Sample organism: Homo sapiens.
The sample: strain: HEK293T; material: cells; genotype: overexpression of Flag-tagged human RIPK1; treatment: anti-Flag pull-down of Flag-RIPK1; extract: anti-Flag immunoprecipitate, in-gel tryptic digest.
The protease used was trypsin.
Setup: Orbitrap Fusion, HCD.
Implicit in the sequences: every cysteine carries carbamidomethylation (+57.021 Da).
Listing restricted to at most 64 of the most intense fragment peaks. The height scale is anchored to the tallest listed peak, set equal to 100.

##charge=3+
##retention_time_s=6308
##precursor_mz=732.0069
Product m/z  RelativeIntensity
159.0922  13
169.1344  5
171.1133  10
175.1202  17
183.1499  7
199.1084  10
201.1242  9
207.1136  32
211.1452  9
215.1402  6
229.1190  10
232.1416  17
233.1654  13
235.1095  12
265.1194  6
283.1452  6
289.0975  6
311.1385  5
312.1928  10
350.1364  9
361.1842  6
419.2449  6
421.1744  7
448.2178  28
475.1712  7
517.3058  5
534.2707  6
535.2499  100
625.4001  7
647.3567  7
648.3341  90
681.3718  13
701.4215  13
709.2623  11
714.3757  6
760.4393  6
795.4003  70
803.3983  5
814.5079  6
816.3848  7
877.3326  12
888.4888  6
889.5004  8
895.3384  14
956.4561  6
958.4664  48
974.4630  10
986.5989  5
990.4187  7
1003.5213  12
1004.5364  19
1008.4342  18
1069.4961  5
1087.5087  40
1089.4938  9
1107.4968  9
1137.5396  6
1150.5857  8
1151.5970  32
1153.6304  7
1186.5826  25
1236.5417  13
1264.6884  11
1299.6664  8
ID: SFDACQWLVEYFISSEGR
Certainty: near certain
Other candidates: none in contention
Molecular formula: C99H140N24O31S
Monoisotopic mass: 2192.9837 Da
Bonds covered: 15 of 17
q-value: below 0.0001
Measured neutral mass: 2192.999 Da
Peak assignments:
m/z 535.25: y5
m/z 648.33: y6
m/z 795.40: y7
m/z 958.47: y8
m/z 1087.51: y9
m/z 207.11: a2
m/z 448.22: y4
m/z 1186.58: y10
m/z 1008.43: b8
m/z 175.12: y1
m/z 232.14: y2
m/z 895.34: b7
m/z 1236.54: b10
m/z 159.09: immonium W
m/z 877.33: b7-18
m/z 235.11: b2
m/z 709.26: b6
m/z 229.12: int. VE
m/z 201.12: int. IS
m/z 350.14: b3
m/z 1089.49: b9-18
m/z 1107.50: b9
m/z 1299.67: y11
m/z 990.42: b8-18
m/z 421.17: b4
m/z 283.15: int. YF-28
m/z 361.18: y3
m/z 289.10: int. CQ
m/z 1069.50: y9-18
m/z 311.14: int. YF
Probably co-isolated: TPLFDQIIDMLR, 2+, precursor 731.40. Ions: b2 199.11, b3 312.19, y3 419.24, y4 534.27, y5 647.36, y6 760.44